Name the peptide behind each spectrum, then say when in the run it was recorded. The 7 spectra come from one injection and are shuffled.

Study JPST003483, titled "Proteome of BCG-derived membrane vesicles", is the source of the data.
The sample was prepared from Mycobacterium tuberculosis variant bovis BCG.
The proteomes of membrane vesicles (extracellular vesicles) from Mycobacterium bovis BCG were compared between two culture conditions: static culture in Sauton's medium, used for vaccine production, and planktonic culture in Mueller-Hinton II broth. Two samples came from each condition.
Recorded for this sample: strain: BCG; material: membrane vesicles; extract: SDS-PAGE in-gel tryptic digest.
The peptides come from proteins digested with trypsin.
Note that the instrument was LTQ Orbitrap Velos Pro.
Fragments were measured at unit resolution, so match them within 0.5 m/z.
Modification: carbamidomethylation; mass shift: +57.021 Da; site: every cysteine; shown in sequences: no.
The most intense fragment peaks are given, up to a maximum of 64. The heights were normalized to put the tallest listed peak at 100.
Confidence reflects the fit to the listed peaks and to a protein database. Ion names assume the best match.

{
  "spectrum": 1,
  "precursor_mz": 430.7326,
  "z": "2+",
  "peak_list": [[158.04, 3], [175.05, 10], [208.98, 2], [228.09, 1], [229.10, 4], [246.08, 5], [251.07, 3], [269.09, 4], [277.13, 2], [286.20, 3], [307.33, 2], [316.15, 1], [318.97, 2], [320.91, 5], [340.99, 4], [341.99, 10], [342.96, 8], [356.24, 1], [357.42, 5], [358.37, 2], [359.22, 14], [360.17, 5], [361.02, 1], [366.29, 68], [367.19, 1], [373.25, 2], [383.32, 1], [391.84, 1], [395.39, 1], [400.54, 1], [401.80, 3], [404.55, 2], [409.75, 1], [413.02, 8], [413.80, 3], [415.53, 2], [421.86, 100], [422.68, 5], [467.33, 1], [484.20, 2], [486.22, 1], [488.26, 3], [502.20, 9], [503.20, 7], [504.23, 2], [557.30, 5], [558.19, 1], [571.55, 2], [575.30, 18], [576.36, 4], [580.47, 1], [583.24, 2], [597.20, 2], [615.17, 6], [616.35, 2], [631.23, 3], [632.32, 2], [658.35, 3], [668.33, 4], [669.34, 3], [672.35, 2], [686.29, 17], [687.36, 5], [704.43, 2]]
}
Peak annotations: 421.86 is prec-H2O++, 366.29 is y6++, 575.30 is y5+, 686.29 is b6+, 359.22 is y3+, 175.05 is y1+, 502.20 is b4+, 615.17 is b5+, 557.30 is y5-H2O+, 246.08 is y2+, 687.36 is b6+ isotope, 576.36 is y5+ isotope, 229.10 is y2-NH3+, 269.09 is b2-NH3+, 668.33 is b6-H2O+, 488.26 is y4+, 286.20 is b2+, 158.04 is y1-NH3+, 658.35 is a6+, 616.35 is b5+ isotope, 558.19 is y5-H2O+ isotope
Best hit: ERSELAR
Assignment confidence: 0.99
tR = 15.4 min

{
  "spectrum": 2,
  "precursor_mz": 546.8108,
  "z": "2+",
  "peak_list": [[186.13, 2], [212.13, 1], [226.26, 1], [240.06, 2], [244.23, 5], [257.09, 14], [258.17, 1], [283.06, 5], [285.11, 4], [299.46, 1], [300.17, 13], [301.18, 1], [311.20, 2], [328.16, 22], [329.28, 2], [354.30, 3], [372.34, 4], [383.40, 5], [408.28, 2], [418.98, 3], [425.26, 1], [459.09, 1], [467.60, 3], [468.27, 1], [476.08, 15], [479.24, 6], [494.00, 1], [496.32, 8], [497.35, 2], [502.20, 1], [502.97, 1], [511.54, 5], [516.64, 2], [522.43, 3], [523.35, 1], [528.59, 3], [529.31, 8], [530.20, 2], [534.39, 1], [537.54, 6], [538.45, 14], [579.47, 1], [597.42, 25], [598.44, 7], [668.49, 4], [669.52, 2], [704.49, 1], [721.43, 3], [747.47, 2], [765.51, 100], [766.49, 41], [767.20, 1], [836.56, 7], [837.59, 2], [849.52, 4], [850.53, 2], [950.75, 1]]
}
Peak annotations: 765.51 is y8+, 766.49 is y8+ isotope, 597.42 is y6+, 328.16 is b4+, 476.08 is y10++, 257.09 is b3+, 300.17 is a4+, 496.32 is b6+, 836.56 is y9+, 598.44 is y6+ isotope, 479.24 is b6-NH3+, 383.40 is y8++, 244.23 is y2+, 511.54 is y11++, 849.52 is b10+, 668.49 is y7+, 372.34 is y3+, 354.30 is y3-H2O+, 721.43 is b9+, 418.98 is y9++, 311.20 is b4-NH3+, 747.47 is y8-H2O+, 408.28 is b5-NH3+, 837.59 is y9+ isotope, 497.35 is b6+ isotope, 669.52 is y7+ isotope, 850.53 is b10+ isotope
Best hit: AANAPAPGAKPK
Assignment confidence: 0.99
tR = 14.6 min

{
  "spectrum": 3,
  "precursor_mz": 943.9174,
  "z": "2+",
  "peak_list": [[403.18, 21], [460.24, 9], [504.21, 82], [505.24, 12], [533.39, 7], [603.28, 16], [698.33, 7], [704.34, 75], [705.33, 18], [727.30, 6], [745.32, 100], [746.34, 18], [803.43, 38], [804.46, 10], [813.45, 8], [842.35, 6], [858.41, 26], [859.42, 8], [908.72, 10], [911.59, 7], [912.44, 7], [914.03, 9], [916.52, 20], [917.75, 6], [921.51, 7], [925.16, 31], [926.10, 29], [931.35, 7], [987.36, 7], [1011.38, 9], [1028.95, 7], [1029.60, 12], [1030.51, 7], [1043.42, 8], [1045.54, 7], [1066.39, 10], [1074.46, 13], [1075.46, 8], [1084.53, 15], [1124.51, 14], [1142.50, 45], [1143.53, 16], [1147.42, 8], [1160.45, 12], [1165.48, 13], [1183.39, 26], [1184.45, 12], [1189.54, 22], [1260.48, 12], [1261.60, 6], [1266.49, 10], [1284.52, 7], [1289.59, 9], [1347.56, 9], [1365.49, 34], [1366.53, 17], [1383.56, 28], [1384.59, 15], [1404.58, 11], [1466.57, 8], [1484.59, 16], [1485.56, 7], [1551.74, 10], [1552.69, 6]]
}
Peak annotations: 504.21 is y4+, 704.34 is y6+, 803.43 is y7+, 1365.49 is b12-H2O+, 1383.56 is b12+, 1183.39 is b10+, 403.18 is y3+, 916.52 is y8+, 705.33 is y6+ isotope, 1366.53 is b12-H2O+ isotope, 603.28 is y5+, 1484.59 is b13+, 1384.59 is b12+ isotope, 1084.53 is b9+, 1165.48 is b10-H2O+, 505.24 is y4+ isotope, 1184.45 is b10+ isotope, 1160.45 is y10+, 1404.58 is y12+, 1551.74 is y13+, 804.46 is y7+ isotope, 1266.49 is b11-H2O+, 1066.39 is b9-H2O+, 1289.59 is y11+, 1466.57 is b13-H2O+, 1485.56 is b13+ isotope, 1045.54 is y9+, 1284.52 is b11+, 842.35 is b7+, 727.30 is b6+, 1552.69 is y13+ isotope
Best hit: M(+15.99)STFDEDEIVTVTPMR
Assignment confidence: 0.90
tR = 32.1 min

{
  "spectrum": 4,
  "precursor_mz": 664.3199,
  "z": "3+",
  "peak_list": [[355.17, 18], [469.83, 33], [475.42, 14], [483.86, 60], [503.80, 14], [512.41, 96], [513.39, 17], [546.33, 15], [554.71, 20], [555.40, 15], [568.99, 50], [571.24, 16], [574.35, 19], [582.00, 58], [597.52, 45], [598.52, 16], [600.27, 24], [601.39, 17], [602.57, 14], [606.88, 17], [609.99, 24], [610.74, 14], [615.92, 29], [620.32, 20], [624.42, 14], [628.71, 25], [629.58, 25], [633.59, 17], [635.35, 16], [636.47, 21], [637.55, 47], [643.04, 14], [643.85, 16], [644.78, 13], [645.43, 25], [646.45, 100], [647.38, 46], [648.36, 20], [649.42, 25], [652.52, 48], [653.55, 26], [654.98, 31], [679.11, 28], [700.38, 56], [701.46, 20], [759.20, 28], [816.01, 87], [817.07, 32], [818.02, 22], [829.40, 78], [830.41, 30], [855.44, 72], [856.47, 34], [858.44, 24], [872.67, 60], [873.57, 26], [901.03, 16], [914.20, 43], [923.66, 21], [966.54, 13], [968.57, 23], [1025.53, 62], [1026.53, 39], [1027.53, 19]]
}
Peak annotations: 646.45 is y11++, 512.41 is b9++, 816.01 is b14++, 829.40 is b7+, 855.44 is y7+, 1025.53 is y9+, 483.86 is b8++, 872.67 is b15++, 582.00 is y10++, 700.38 is b6+, 568.99 is b10++, 597.52 is b11++, 1026.53 is y9+ isotope, 856.47 is y7+ isotope, 830.41 is b7+ isotope, 679.11 is b12++, 759.20 is b13++, 968.57 is y8+, 701.46 is b6+ isotope, 355.17 is b3-NH3+, 571.24 is b5+, 635.35 is y5+, 966.54 is b8+
Best hit: RSQAQEEHGLGYCNITK
Assignment confidence: 0.99
tR = 21.7 min

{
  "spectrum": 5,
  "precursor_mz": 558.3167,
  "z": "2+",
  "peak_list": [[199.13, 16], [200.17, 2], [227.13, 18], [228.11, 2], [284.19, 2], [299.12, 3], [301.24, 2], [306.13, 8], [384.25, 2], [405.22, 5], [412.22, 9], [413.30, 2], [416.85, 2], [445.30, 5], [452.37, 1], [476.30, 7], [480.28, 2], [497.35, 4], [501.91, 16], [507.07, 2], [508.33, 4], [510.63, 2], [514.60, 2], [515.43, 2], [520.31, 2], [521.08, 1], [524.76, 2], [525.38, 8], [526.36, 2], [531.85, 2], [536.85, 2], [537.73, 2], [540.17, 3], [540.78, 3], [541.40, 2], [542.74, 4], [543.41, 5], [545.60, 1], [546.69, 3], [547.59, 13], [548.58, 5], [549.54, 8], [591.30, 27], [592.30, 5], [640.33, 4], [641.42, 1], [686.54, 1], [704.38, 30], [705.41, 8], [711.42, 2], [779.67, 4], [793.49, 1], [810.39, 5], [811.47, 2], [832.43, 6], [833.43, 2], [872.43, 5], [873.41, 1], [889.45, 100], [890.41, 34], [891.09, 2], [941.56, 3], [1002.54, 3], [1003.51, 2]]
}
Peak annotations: 889.45 is y8+, 890.41 is y8+ isotope, 704.38 is y6+, 591.30 is y5+, 227.13 is b2+, 501.91 is y9++, 199.13 is a2+, 412.22 is b4+, 525.38 is b5+, 549.54 is prec-H2O++, 705.41 is y6+ isotope, 306.13 is y2+, 476.30 is y4+, 832.43 is y7+, 592.30 is y5+ isotope, 405.22 is y3+, 810.39 is b8+, 445.30 is y8++, 872.43 is y8-NH3+, 508.33 is b5-NH3+, 640.33 is b6+, 497.35 is a5+, 1002.54 is y9+, 941.56 is b9+, 833.43 is y7+ isotope, 1003.51 is y9+ isotope, 526.36 is b5+ isotope, 284.19 is b3+, 711.42 is b7+, 413.30 is b4+ isotope, 811.47 is b8+ isotope, 641.42 is b6+ isotope, 873.41 is y8-NH3+ isotope
Best hit: ILGQLDAVMR
Assignment confidence: 0.99
tR = 32.0 min

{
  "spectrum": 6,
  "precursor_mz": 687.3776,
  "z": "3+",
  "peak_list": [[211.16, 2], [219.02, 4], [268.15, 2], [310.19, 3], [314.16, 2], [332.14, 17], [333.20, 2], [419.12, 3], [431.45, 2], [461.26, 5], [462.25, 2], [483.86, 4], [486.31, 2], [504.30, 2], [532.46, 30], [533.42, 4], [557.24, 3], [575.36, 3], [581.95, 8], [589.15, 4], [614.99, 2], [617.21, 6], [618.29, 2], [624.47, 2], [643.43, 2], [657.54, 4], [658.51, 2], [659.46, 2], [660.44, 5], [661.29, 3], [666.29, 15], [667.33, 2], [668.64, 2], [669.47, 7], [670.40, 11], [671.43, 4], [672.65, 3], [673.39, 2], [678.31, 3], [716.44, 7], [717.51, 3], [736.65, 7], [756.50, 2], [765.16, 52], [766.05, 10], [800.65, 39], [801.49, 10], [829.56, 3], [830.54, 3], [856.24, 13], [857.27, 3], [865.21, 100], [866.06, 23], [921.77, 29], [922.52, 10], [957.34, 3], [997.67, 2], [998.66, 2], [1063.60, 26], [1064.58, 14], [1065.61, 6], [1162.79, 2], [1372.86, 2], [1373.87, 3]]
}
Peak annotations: 865.21 is y16++, 765.16 is y14++, 800.65 is y15++, 532.46 is y9++, 921.77 is y17++, 1063.60 is y9+, 332.14 is b3+, 1064.58 is y9+ isotope, 856.24 is y16-H2O++, 670.40 is b7-H2O+, 581.95 is y10++, 736.65 is y13++, 716.44 is y6+, 617.21 is y5+, 461.26 is b4+, 671.43 is b7-H2O+ isotope, 483.86 is y8++, 219.02 is b2+, 589.15 is b6+, 829.56 is y7+, 957.34 is y18++, 717.51 is y6+ isotope, 618.29 is y5+ isotope, 1372.86 is y12+, 462.25 is b4+ isotope
Best hit: M(+15.99)AIEAGVPIVPHIVWGAQR
Assignment confidence: 0.99
tR = 34.5 min

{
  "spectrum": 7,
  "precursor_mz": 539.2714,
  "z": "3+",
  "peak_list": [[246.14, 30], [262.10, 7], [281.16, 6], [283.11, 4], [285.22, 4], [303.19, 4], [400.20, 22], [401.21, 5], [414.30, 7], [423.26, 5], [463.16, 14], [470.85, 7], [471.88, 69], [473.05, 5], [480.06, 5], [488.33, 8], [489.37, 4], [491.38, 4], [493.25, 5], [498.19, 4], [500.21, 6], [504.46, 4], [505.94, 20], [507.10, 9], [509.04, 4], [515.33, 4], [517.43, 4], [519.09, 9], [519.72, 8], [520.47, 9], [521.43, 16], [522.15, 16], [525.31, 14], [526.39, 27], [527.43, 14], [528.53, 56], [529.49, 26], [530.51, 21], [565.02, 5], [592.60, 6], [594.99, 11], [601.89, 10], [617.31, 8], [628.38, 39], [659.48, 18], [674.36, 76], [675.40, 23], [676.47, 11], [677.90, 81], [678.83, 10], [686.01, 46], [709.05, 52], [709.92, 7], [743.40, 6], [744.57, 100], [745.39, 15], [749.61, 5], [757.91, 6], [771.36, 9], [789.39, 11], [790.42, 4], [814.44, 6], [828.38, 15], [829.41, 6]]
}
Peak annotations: 744.57 is y13++, 674.36 is y6+, 471.88 is b8++, 709.05 is y12++, 686.01 is b12++, 246.14 is y2+, 675.40 is y6+ isotope, 659.48 is y11++, 525.31 is b5-H2O+, 594.99 is y10++, 789.39 is y7+, 617.31 is y5+, 488.33 is y4+, 414.30 is b7++, 281.16 is b3-H2O+, 500.21 is b9++, 565.02 is b10++, 790.42 is y7+ isotope
Best hit: KAVEDQRDGELEAR
Assignment confidence: 0.99
tR = 17.5 min